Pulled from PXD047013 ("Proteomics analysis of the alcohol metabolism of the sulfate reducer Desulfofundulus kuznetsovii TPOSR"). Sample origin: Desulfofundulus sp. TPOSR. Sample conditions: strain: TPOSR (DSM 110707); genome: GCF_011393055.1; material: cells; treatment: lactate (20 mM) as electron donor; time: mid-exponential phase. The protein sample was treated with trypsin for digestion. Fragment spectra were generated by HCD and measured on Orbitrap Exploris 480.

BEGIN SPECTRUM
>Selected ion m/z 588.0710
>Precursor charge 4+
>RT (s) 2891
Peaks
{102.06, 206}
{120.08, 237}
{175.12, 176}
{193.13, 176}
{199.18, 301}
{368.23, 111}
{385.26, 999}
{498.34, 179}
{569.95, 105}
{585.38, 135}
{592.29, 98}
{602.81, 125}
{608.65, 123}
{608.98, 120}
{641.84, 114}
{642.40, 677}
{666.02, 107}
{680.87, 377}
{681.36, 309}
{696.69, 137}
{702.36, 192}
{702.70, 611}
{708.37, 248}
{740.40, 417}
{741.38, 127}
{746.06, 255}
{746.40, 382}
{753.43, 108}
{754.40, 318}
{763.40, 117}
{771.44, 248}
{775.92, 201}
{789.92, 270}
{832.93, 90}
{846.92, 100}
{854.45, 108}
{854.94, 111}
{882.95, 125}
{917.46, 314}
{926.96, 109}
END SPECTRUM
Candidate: no peptide assigned
Precursor neutral mass: 2348.255 Da